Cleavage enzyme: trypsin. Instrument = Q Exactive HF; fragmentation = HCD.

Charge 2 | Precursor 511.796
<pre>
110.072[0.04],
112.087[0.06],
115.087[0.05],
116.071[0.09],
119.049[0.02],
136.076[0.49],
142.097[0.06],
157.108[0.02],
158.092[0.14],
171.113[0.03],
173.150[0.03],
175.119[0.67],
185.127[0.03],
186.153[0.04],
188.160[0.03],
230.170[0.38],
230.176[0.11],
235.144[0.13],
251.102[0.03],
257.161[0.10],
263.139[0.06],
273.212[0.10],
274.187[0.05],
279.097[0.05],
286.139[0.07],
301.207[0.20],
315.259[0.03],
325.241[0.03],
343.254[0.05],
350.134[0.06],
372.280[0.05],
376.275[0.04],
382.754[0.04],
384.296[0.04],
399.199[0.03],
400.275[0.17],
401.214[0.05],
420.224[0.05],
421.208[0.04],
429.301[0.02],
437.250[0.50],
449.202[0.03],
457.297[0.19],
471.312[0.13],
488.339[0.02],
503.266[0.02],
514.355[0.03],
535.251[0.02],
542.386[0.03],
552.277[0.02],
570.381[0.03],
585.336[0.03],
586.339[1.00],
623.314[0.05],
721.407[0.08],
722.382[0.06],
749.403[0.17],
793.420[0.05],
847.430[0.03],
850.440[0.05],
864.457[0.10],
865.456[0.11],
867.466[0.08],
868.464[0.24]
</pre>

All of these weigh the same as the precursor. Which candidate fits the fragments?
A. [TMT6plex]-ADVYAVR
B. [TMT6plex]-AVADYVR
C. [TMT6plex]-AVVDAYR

Option B.

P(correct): 0.99
Matched peaks:
- 112.087: immonium R-17
- 136.076: immonium Y
- 157.108: y1-18
- 158.092: y1-17
- 171.113: VA internal
- 175.119: y1
- 230.170: tag ion
- 235.144: YV-28 internal
- 251.102: DY-28 internal
- 257.161: y2-17
- 263.139: YV internal
- 273.212: a1
- 274.187: y2
- 279.097: DY internal
- 286.139: VAD internal
- 301.207: b1
- 350.134: ADY internal
- 372.280: a2
- 400.275: b2
- 420.224: y3-17
- 437.250: y3
- 449.202: VADY internal
- 471.312: b3
- 535.251: y4-17
- 552.277: y4
- 586.339: b4
- 623.314: y5
- 721.407: a5
- 722.382: y6
- 749.403: b5